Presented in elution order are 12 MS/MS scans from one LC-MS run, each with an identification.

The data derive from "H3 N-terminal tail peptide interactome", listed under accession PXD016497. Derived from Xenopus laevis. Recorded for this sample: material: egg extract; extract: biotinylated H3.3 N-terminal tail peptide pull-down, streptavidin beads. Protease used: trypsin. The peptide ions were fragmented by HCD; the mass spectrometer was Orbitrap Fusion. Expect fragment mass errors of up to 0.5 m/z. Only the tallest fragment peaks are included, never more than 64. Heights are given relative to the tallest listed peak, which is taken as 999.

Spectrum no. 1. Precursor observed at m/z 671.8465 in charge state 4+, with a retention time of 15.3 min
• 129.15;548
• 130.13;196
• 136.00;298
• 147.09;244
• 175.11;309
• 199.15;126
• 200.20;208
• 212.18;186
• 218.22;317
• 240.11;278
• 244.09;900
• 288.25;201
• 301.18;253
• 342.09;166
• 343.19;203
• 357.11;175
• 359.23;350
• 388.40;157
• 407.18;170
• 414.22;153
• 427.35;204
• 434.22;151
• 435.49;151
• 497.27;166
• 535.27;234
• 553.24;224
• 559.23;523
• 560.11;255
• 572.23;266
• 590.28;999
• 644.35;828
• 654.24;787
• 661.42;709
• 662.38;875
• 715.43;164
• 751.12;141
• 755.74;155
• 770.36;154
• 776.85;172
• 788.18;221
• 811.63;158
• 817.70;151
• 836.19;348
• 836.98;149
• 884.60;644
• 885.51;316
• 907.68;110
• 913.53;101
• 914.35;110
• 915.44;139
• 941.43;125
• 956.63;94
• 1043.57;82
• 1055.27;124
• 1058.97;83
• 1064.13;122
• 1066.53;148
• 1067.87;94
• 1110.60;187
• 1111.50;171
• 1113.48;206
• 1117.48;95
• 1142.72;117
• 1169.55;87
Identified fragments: 147.09 = y1; 244.09 = y2; 343.19 = y3; 914.35 = y8; 1110.60 = y10; 884.60 = y16^2+; 590.28 = y16^3+; 359.23 = b3; 836.19 = b15^2+; 129.15 = y1-H2O; 240.11 = b2-H2O; 342.09 = b3-NH3; 941.43 = b17-H2O^2+; 788.18 = b14^2+ or b7
Matches:
#1 QETTAEKQETQTAKPVEDEVVVPK (confidence 99%)

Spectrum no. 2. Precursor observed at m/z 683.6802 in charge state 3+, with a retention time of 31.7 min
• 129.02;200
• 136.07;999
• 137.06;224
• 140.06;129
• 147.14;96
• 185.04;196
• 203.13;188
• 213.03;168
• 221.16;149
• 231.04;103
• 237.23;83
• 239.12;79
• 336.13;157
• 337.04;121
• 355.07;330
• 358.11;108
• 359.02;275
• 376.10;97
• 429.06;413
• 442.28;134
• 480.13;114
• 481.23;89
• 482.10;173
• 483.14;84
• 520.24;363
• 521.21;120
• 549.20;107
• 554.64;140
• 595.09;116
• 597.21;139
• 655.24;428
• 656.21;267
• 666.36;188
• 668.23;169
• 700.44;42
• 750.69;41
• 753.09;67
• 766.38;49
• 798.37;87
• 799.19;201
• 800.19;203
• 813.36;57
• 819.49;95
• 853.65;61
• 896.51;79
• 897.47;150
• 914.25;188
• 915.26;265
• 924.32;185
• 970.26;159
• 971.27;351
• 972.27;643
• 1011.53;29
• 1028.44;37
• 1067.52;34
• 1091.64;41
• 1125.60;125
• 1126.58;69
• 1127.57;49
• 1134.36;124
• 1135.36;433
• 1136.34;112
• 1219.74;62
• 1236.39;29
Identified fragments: 442.28 = y4; 813.36 = y7; 914.25 = y8; 1028.44 = y9; 1125.60 = y10; 766.38 = b6; 924.32 = b8; 1135.36 = b10; 1236.39 = b11; 129.02 = a1; 358.11 = a3; 1126.58 = y10 13C; 1136.34 = b10 13C
Matches:
#1 RTQPPWSAPNTNEQPGLR (confidence 99%)

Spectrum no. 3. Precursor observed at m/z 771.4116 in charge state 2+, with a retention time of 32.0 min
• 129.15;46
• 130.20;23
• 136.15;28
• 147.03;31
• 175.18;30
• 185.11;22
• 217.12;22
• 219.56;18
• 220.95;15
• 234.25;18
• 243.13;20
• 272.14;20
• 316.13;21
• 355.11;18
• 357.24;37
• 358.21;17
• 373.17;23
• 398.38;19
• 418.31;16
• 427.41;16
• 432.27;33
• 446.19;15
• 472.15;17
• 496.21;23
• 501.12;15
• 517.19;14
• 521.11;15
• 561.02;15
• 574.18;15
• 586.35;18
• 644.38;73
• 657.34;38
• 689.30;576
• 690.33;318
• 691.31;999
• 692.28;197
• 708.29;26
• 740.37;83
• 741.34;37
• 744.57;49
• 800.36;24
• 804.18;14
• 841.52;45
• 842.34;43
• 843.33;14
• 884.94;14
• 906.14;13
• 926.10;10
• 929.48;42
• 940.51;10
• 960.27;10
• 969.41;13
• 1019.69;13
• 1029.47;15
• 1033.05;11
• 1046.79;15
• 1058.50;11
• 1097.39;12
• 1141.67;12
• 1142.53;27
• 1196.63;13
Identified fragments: 147.03 = y1; 357.24 = y3; 740.37 = y8; 841.52 = y9; 185.11 = b2; 272.14 = b3; 129.15 = y1-H2O; 243.13 = y2-NH3; 373.17 = a4; 741.34 = y8 13C
Matches:
#1 ALSESNVTPGGTAPIK (confidence 90%)

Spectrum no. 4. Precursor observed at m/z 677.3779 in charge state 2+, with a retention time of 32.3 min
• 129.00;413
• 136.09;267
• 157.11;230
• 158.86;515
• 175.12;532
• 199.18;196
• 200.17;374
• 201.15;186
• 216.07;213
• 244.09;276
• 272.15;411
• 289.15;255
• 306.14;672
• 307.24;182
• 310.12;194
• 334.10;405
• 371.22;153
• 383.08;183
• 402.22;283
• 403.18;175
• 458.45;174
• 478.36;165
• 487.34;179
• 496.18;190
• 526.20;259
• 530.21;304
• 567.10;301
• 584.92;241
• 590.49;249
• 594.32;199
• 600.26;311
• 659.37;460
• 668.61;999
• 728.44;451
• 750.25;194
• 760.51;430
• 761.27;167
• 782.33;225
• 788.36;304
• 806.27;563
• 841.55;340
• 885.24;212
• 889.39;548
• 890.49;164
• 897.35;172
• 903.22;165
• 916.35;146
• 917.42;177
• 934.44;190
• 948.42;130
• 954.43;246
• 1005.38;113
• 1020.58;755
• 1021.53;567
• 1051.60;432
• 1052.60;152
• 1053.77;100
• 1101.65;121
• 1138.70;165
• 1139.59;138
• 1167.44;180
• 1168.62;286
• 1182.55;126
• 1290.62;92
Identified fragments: 175.12 = y1; 272.15 = y2; 371.22 = y3; 600.26 = y5; 728.44 = y6; 841.55 = y7; 954.43 = y8; 1051.60 = y9; 1138.70 = y10; 216.07 = b2; 157.11 = y1-H2O; 199.18 = b2-NH3; 383.08 = b4-NH3; 496.18 = b5-NH3; 668.61 = precursor-H2O^2+; 1052.60 = y9 13C; 1139.59 = y10 13C
Matches:
#1 QSSPLIQQTVPR (confidence 99%)

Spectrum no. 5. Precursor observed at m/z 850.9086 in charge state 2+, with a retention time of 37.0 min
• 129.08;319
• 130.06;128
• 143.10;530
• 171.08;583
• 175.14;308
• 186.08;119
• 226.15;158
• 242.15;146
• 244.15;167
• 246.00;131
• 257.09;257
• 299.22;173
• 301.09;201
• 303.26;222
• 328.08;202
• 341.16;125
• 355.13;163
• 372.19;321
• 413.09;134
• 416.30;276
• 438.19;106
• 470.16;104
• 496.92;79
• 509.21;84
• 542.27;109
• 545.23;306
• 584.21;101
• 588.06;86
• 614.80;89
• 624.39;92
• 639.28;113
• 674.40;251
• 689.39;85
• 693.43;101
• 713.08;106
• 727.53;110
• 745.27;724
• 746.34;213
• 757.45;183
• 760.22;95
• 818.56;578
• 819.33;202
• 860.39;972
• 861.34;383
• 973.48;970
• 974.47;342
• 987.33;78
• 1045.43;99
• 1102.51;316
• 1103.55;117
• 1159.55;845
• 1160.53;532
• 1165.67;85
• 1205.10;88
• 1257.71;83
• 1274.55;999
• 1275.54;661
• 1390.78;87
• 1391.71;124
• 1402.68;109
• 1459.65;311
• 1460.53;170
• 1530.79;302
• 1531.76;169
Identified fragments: 175.14 = y1; 303.26 = y2; 416.30 = y3; 545.23 = y4; 674.40 = y5; 745.27 = y6; 860.39 = y7; 973.48 = y8; 1102.51 = y9; 1159.55 = y10; 1274.55 = y11; 1402.68 = y12; 1459.65 = y13; 1530.79 = y14; 171.08 = b2; 242.15 = b3; 299.22 = b4; 542.27 = b6; 143.10 = a2; 746.34 = y6 13C; 861.34 = y7 13C; 974.47 = y8 13C; 1103.55 = y9 13C; 1160.53 = y10 13C; 1275.54 = y11 13C; 1460.53 = y13 13C; 1531.76 = y14 13C
Matches:
#1 AVAGQDGEIDAEELQR (confidence 99%)

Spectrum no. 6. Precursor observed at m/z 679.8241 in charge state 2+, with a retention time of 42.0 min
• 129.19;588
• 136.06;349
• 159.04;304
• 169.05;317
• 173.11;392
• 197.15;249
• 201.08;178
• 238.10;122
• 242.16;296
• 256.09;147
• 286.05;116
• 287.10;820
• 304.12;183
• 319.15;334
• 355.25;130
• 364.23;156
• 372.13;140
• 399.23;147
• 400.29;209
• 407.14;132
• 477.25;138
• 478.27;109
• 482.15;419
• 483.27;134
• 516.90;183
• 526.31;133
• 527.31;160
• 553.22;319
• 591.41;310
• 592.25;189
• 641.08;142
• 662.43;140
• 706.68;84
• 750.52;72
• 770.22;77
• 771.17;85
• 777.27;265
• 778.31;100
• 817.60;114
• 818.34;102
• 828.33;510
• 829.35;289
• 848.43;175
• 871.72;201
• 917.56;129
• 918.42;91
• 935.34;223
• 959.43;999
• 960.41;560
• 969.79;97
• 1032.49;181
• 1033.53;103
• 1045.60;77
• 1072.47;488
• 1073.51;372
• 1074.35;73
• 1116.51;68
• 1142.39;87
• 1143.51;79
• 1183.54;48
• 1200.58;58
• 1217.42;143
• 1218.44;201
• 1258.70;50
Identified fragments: 319.15 = y3; 482.15 = y4; 553.22 = y5; 828.33 = y7; 959.43 = y8; 1072.47 = y9; 1200.58 = y10; 159.04 = b2; 287.10 = b3; 400.29 = b4; 1183.54 = y10-NH3; 372.13 = a4; 136.06 = imm. Y; 483.27 = y4 13C; 829.35 = y7 13C; 960.41 = y8 13C; 1073.51 = y9 13C
Matches:
#1 TGQIMFQAYGDK (confidence 99%)

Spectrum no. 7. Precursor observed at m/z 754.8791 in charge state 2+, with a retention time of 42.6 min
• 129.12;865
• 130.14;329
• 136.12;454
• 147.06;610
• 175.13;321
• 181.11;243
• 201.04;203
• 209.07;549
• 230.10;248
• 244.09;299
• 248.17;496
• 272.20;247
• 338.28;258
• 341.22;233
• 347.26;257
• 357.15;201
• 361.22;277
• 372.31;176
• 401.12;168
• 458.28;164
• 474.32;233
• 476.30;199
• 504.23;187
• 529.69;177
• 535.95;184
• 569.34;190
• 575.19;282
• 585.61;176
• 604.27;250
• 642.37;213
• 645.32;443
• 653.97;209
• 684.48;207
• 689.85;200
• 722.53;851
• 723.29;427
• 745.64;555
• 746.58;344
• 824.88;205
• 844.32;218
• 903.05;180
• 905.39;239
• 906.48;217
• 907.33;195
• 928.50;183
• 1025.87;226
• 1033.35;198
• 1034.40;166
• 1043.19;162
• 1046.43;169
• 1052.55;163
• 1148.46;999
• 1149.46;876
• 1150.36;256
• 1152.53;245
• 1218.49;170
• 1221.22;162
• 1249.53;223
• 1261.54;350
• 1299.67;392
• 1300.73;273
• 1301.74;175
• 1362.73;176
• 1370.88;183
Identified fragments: 147.06 = y1; 248.17 = y2; 361.22 = y3; 476.30 = y4; 604.27 = y5; 645.32 = b6; 905.39 = b8; 1033.35 = b9; 1148.46 = b10; 1261.54 = b11; 1362.73 = b12; 129.12 = y1-H2O; 230.10 = y2-H2O; 458.28 = y4-H2O; 341.22 = b3-H2O; 745.64 = precursor-H2O^2+; 1034.40 = b9 13C; 1149.46 = b10 13C
Matches:
#1 MRAGNDLFQDITK (confidence 99%)

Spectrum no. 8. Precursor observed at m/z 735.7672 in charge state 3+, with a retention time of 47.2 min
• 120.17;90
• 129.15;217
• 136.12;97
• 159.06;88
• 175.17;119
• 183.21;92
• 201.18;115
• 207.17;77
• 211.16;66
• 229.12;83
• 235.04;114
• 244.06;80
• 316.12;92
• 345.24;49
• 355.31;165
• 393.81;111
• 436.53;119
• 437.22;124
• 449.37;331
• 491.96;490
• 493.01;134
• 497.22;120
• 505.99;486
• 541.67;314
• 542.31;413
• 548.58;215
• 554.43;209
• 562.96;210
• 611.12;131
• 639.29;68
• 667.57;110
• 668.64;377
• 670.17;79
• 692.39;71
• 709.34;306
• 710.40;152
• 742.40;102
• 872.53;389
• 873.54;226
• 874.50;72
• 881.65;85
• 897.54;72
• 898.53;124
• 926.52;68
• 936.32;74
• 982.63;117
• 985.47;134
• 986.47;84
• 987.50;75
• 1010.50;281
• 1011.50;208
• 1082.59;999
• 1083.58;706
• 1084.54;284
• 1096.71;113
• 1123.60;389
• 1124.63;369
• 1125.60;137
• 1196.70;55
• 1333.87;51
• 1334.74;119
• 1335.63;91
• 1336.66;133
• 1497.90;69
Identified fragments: 175.17 = y1; 345.24 = y3; 709.34 = y6; 872.53 = y7; 985.47 = y8; 1082.59 = y9; 542.31 = y9^2+; 982.63 = y16^2+; 897.54 = b7; 449.37 = b7^2+; 1010.50 = b8; 505.99 = b8^2+; 1123.60 = b9; 611.12 = b10^2+; 1333.87 = b11; 667.57 = b11^2+; 881.65 = b14^2+; 355.31 = b3 or y6^2+; 437.22 = y11^3+ or y7^2+; 136.12 = imm. Y; 710.40 = y6 13C; 873.54 = y7 13C; 986.47 = y8 13C; 1011.50 = b8 13C; 1083.58 = y9 13C
Matches:
#1 LKLREEQLLPIYHQVAVR (confidence 99%)

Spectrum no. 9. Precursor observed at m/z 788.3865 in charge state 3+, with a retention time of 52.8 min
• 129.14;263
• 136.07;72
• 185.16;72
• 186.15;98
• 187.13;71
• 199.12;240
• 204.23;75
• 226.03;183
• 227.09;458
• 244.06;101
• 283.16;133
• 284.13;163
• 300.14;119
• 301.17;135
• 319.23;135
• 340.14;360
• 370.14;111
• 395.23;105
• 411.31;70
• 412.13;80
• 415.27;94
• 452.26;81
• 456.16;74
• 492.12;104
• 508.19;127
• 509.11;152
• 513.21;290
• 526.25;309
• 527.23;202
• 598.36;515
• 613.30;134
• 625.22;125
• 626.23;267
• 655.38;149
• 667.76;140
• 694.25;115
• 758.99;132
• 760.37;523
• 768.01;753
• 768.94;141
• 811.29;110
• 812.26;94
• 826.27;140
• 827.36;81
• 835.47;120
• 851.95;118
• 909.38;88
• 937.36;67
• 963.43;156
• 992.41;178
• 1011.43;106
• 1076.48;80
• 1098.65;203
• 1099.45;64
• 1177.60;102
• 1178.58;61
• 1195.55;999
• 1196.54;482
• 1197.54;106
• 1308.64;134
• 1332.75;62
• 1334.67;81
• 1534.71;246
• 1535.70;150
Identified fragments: 204.23 = y2; 319.23 = y3; 456.16 = y4; 513.21 = y5; 626.23 = y6; 826.27 = y8; 1011.43 = y10; 1098.65 = y11; 1195.55 = y12; 598.36 = y12^2+; 1308.64 = y13; 1534.71 = y15; 768.01 = y15^2+; 244.06 = b2; 415.27 = b8^2+; 129.14 = y1-H2O; 186.15 = y2-H2O; 937.36 = y9-NH3; 758.99 = y15-H2O^2+; 851.95 = y17-H2O^2+; 226.03 = b2-H2O; 227.09 = b2-NH3; 284.13 = b3-NH3; 412.13 = b4-NH3; 625.22 = b6-H2O; 909.38 = b9-NH3; 667.76 = b13-H2O^2+; 760.37 = b15-H2O^2+; 301.17 = b3 or y3-H2O; 827.36 = y8 13C; 1099.45 = y11 13C; 1196.54 = y12 13C; 1535.70 = y15 13C
Matches:
#1 ENGQDVSVPELPSGQTVIGHDGK (confidence 99%)

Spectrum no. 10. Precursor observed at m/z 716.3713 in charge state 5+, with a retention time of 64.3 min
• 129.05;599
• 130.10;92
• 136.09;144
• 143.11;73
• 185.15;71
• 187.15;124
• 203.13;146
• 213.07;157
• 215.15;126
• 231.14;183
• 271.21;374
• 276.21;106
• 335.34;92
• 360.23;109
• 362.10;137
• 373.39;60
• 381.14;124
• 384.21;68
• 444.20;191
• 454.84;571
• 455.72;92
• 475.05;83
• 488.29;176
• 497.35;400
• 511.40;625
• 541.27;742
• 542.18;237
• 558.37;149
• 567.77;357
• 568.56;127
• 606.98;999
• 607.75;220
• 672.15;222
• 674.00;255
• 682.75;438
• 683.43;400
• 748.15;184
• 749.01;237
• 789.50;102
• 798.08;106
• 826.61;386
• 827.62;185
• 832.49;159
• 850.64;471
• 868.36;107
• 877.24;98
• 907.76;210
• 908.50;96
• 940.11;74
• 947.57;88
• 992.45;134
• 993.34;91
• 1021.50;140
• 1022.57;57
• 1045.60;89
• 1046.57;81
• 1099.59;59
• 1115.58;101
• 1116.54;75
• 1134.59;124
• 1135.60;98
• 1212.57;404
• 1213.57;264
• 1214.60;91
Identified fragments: 276.21 = y2; 444.20 = y4; 541.27 = y5; 271.21 = y5^2+; 335.34 = y6^2+; 832.49 = y7; 947.57 = y8; 1115.58 = y10; 558.37 = y10^2+; 1212.57 = y11; 606.98 = y11^2+; 850.64 = y15^2+; 907.76 = y16^2+; 992.45 = y18^2+; 908.50 = b7; 454.84 = b7^2+; 1021.50 = b8; 511.40 = b8^2+; 1134.59 = b9; 567.77 = b9^2+; 682.75 = b11^2+; 798.08 = b13^2+; 826.61 = b14^2+; 940.11 = b16^2+; 215.15 = a2; 136.09 = imm. Y; 542.18 = y5 13C; 1022.57 = b8 13C; 1135.60 = b9 13C; 1213.57 = y11 13C
Matches:
#1 LEEERHNLITEMVGLNPDFKPPADYKPPATR (confidence 99%)

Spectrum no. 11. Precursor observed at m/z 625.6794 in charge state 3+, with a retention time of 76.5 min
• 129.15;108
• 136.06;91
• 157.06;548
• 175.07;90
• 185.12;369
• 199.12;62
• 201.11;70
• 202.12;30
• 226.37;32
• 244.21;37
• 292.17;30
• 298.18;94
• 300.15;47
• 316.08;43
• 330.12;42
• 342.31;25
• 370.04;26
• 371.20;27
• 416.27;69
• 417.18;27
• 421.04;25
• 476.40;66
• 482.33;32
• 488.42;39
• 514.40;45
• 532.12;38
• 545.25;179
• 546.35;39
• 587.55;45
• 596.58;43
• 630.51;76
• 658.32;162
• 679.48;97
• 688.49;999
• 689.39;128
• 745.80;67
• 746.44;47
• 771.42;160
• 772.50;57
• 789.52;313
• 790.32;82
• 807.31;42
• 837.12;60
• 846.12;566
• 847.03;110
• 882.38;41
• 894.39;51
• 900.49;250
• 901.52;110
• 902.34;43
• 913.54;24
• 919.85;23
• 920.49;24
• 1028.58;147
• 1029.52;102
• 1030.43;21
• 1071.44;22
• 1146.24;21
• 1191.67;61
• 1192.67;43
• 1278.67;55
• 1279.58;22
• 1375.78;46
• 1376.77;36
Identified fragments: 175.07 = y1; 416.27 = y3; 545.25 = y4; 658.32 = y5; 771.42 = y6; 900.49 = y7; 1028.58 = y8; 1191.67 = y9; 1278.67 = y10; 1375.78 = y11; 688.49 = y11^2+; 745.80 = y12^2+; 789.52 = y13^2+; 846.12 = y14^2+; 185.12 = b2; 298.18 = b3; 488.42 = b9^2+; 882.38 = y7-H2O; 679.48 = y11-H2O^2+; 157.06 = a2 or y1-H2O; 136.06 = imm. Y; 417.18 = y3 13C; 546.35 = y4 13C; 772.50 = y6 13C; 901.52 = y7 13C; 1029.52 = y8 13C; 1192.67 = y9 13C; 1279.58 = y10 13C; 1376.77 = y11 13C
Matches:
#1 ALLSDPSYKELIEQLR (confidence 99%)

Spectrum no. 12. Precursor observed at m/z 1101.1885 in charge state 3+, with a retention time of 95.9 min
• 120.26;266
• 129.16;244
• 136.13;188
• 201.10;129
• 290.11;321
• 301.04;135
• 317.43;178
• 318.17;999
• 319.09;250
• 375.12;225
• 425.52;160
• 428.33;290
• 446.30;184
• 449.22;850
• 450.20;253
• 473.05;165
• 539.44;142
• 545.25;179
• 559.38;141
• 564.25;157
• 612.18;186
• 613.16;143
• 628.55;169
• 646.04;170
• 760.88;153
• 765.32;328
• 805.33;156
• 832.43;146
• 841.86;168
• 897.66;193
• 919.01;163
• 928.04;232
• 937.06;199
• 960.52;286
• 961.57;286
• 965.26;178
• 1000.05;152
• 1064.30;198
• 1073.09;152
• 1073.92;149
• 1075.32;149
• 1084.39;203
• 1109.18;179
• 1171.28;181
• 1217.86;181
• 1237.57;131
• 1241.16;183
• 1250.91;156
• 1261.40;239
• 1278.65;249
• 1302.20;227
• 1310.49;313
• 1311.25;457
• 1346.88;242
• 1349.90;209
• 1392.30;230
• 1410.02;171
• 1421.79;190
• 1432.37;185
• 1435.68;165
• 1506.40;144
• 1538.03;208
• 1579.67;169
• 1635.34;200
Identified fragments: 428.33 = y4; 960.52 = y9; 928.04 = y18^2+; 1310.49 = y24^2+; 897.66 = y25^3+; 318.17 = b3; 449.22 = b4; 612.18 = b5; 129.16 = y1-H2O; 201.10 = y2-NH3; 539.44 = y5-NH3; 290.11 = a3; 120.26 = imm. F; 136.13 = imm. Y; 450.20 = b4 13C
Matches:
#1 (ac)-AGFMYAPYNVYQGYGGNFGQNPHVAQPLAK (confidence 90%)